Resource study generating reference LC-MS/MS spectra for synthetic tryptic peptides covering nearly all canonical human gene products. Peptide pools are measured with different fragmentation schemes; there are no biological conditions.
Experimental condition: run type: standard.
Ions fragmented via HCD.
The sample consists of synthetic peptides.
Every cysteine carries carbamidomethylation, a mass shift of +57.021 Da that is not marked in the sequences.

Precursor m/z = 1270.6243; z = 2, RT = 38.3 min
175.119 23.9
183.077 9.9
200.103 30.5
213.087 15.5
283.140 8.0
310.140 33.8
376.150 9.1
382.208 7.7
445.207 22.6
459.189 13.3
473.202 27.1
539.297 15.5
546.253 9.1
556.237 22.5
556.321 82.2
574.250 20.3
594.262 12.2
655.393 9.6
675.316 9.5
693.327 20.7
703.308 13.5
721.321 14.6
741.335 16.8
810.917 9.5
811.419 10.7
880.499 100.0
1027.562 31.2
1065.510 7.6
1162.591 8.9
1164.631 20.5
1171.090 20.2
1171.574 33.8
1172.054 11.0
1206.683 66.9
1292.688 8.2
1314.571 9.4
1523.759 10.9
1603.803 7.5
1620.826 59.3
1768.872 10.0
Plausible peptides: {"AQPPDYTFPSGSGAHFPQVPGGAVR": "probable, 90%"}
Matched intensity: 66% | Cleavages seen: 10 of 24 | Residues the ladder does not order: A1-Q2, P3-F8, S10-S12, G13-A14, P17-Q18, P20-V24
Labelled peaks:
ion	m/z
y1	175.119
b2-NH3	183.077
b2	200.103
int PD	213.087
int PGGA	283.140
int PPD	310.140
int PDY	376.150
int QVPG	382.208
int PPDY	473.202
y6-NH3	539.297
y6	556.321
int PPDYT	574.250
y7	655.393
int PPDYTF	721.321
y17 2+	810.917
y17 2+ 13C	811.419
y9	880.499
y10	1027.562
y21-NH3 2+	1065.510
y11	1164.631
y13	1292.688
y16	1523.759
y17-NH3	1603.803
y17	1620.826